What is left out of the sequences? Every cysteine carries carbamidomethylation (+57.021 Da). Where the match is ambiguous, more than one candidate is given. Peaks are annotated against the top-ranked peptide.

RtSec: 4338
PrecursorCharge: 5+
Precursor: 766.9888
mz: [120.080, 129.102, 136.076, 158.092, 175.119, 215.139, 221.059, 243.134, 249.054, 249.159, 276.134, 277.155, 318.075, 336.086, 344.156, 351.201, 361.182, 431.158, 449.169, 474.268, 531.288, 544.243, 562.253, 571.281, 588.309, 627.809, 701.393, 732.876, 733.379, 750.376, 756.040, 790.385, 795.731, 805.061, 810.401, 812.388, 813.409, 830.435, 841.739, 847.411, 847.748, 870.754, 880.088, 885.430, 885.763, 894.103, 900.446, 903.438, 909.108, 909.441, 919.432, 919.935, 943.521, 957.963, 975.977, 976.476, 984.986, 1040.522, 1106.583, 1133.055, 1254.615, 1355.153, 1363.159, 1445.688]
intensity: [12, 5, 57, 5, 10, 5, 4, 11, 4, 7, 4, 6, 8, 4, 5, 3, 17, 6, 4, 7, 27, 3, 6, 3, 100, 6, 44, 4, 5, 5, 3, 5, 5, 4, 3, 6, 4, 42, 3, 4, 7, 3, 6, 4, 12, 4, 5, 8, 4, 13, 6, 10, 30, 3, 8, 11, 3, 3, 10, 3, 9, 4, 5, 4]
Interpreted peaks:
F immonium 120.080
Y immonium 136.076
y(1)-NH3 158.092
y(1) 175.119
int EL-CO 215.139
int EL 243.134
int YL-CO 249.159
int FQ 276.134
int YL 277.155
y(3)-NH3 344.156
y(7)^2 351.201
y(3) 361.182
y(4) 474.268
y(5) 531.288
y(6)-NH3 571.281
y(6) 588.309
b(11)^2 627.809
y(7) 701.393
b(13)^2 732.876
b(13)^2+i 733.379
b(14)^2 790.385
y(8)-NH3 813.409
y(8) 830.435
b(22)^3 847.411
b(22)^3+i 847.748
b(23)^3 885.430
b(23)^3+i 885.763
b(24)^3 909.108
b(24)^3+i 909.441
b(16)^2 919.432
b(16)^2+i 919.935
y(9) 943.521
b(17)^2 975.977
b(17)^2+i 976.476
y(10) 1106.583
b(20)^2 1133.055
b(11) 1254.615
b(24)^2 1363.159
Best match: CSSILLHGKEQ[+0.9840]PLDEELKDAFQNAYLELGGLGER
Reliability: almost certain, 99%
Modified residues: deamidation on Q11
Calculated monoisotopic mass: 3829.8833 Da
Precursor error: +6.3 ppm
Cleavages seen: 17 of 33
Protein: Sodium/potassium-transporting ATPase subunit alpha-1 (ATP1A1, P05023)
Location: 518-551

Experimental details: Sample origin: Homo sapiens. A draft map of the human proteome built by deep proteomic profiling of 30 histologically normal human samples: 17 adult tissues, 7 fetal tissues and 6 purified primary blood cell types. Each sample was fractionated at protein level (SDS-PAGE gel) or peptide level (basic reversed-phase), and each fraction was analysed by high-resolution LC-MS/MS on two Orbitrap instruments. Digestion protease: trypsin. The peptide ions were fragmented by HCD.